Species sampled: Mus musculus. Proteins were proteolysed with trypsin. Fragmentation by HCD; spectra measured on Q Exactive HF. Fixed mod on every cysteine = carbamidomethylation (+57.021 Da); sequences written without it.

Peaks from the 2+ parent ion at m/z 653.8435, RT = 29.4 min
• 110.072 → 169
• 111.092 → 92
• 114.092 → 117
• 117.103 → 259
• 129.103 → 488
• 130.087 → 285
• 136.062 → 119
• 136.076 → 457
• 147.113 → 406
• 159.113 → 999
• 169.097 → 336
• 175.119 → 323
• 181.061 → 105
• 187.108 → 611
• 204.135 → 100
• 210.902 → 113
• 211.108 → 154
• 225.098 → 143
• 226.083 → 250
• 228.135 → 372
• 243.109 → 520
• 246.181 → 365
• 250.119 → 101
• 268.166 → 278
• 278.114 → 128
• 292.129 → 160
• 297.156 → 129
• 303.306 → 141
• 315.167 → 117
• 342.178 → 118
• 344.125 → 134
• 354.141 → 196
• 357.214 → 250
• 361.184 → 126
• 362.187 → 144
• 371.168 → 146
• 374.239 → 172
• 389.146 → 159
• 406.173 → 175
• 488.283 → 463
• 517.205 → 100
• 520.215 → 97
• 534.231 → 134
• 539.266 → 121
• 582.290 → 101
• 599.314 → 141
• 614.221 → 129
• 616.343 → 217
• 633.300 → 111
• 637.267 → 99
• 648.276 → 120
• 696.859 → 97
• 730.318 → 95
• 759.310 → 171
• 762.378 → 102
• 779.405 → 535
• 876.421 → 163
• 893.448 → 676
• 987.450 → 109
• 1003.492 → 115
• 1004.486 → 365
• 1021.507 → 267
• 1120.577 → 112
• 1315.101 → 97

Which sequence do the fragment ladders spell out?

The precursor, m/z 653.8435 with charge state 2+, has neutral mass 1305.672 Da.

The y series is read from the C-terminus and starts from water plus a proton (19.018):
y1 147.113: +128.095 = K
y2 246.181: +99.068 = V
y3 374.239: +128.058 = Q
y4 488.283: +114.044 = N
y5 616.343: +128.060 = Q
y6 779.405: +163.062 = Y
y7 893.448: +114.043 = N
y8 1021.507: +128.059 = Q
y9 1120.577: +99.070 = V
What remains between the final y ion and the whole peptide (MH+)? 186.10 = a gap (could be S + V, in either order)

Reading, N- to C-terminus: [186.10 Da]VQNYQNQVK (unresolved stretches are given as masses).

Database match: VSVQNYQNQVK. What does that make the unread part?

VS accounts for the 186.10 gap (calc. 186.100).
The whole peptide comes to 1305.668 Da, against 1305.672 measured.

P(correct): 99%
Peaks accounted for: y1-H2O 129.103 | y1-NH3 130.087 | immonium Y 136.076 | y1 147.113 | a2 159.113 | b2-H2O 169.097 | b2 187.108 | int VQ 228.135 | int QN 243.109 | y2 246.181 | int NY-CO 250.119 | b3-H2O 268.166 | int NY 278.114 | int YQ 292.129 | int SVQ-H2O 297.156 | int SVQ 315.167 | int VQN 342.178 | y3-NH3 357.214 | int QNQ 371.168 | y3 374.239 | int QNY 406.173 | y4 488.283 | int NYQN 520.215 | int QNYQ 534.231 | y5-NH3 599.314 | y5 616.343 | y6-NH3 762.378 | y6 779.405 | y7-NH3 876.421 | y7 893.448 | y8-NH3 1004.486 | y8 1021.507 | y9 1120.577